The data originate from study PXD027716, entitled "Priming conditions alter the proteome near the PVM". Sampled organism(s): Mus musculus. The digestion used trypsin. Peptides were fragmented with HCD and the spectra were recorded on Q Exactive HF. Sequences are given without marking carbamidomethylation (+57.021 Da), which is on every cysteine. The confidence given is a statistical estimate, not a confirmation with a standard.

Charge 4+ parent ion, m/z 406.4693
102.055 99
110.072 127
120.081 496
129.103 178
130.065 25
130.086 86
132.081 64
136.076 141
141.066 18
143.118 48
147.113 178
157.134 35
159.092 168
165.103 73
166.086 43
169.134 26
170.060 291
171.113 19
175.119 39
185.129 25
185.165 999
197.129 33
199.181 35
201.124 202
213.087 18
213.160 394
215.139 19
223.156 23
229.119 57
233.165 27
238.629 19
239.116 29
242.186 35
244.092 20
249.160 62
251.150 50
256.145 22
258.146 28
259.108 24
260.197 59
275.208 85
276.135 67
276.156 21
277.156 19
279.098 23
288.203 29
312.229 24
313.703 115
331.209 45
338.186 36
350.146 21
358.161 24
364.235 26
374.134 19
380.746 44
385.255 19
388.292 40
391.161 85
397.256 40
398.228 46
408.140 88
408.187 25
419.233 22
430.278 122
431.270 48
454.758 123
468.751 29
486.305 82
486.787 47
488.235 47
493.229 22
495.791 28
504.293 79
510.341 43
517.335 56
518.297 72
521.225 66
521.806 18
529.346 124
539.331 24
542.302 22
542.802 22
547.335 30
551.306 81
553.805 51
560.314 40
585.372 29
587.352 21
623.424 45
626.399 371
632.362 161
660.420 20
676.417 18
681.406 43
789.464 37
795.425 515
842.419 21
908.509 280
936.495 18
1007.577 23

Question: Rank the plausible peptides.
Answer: FQDIEETHLIHIK, probability 99%

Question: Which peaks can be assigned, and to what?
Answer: immonium F at 120.081; y1 at 147.113; y1-H2O at 129.103; immonium H at 110.072; immonium E at 102.055; y1-NH3 at 130.086; b3 at 391.161; y9-H2O++ at 551.306; b2 at 276.135; y2 at 260.197; y7++ at 431.270; y8-H2O++ at 486.787; y5 at 623.424; y6++ at 380.746; y4 at 510.341; y9++ at 560.314; y3 at 397.256; y2-H2O at 242.186; y8++ at 495.791; b2-NH3 at 259.108; b3-NH3 at 374.134